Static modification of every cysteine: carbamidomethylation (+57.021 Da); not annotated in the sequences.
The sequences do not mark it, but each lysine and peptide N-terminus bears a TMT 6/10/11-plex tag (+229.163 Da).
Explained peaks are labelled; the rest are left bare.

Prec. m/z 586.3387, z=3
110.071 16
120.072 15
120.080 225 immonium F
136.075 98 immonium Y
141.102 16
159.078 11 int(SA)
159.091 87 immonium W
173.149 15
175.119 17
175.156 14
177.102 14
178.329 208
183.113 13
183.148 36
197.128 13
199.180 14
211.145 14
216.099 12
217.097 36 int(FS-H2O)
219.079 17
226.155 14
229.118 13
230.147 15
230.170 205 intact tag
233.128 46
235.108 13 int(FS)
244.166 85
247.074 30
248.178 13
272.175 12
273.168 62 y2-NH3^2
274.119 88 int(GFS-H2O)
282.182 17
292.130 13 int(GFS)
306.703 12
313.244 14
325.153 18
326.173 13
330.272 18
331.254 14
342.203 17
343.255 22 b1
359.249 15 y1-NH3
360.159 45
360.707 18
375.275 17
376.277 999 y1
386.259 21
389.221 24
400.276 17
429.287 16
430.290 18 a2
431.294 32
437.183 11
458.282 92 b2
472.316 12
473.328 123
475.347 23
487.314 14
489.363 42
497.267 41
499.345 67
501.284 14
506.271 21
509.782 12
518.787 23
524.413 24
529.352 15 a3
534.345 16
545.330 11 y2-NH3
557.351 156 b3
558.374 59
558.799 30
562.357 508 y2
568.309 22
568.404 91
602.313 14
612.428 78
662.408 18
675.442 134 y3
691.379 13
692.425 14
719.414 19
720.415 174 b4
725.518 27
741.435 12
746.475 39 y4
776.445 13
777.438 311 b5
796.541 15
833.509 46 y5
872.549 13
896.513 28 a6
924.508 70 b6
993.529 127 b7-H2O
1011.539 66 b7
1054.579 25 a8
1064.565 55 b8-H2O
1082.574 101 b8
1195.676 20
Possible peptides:
1. IDVYGFSALWK - 99%
Modifications: only the fixed ones; Chemical formula: C80[13C]8H131N15[15N]2O20; Theoretical neutral mass: 1755.9965 Da; Explained intensity: 67%; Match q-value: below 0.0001; Protein match: Peflin (PEF1, Q9UBV8); Organism: Homo sapiens; Order not shown by the fragments: none

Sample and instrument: In terms of species, the sample is from Homo sapiens. The study tests whether reduced nicotinamide mononucleotide (NMNH) raises NAD+ and NADH more strongly than NMN and how it affects glycolysis, the TCA cycle and cell growth. Proteomics of human cultured cells treated with NMNH or control used TMT sixplex labelling, so each run holds a mix of conditions, apparently split into HPLC fractions. Experimental condition: material: cultured cells. The peptides come from proteins digested with trypsin. Spectra were recorded on Orbitrap Fusion Lumos using HCD fragmentation.